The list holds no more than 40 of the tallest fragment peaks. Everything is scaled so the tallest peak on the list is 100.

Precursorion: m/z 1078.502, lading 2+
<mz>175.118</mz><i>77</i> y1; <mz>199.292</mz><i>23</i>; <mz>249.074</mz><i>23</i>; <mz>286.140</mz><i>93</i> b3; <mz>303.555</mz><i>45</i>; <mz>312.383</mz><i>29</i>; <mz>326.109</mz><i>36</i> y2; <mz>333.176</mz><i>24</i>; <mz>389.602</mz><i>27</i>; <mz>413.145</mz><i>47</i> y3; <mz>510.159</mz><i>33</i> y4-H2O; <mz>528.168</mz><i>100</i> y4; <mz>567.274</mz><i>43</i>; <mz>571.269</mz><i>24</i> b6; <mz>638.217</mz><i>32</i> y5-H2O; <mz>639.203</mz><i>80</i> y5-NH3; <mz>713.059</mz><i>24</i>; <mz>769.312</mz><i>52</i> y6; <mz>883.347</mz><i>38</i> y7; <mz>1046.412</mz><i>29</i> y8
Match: VADLGDVNVNLYNLQDSC[+47.9847]R
Match probability: 0.85
Alternatives: anything else (prob. 0.15)
Modifications: trioxidation on C18 | Elemental formula: C88H142N26O35S | Theoretical neutral mass: 2154.9852 Da | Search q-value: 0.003 | Source protein: Guanidino acid hydrolase, mitochondrial (AGMAT, A0A3Q1N858) | Protein positions: 130-148 | Species: Bos taurus | Neutral mass: 2154.989 Da

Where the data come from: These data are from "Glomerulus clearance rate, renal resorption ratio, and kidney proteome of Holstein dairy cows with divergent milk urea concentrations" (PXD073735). Sample: Bos taurus. Recorded for this sample: strain: German Holstein; material: kidney cortex and medulla; medium: total mixed ration, 15% crude protein. Digestion was done with trypsin. The mass spectrometer used for acquisition was Q Exactive HF.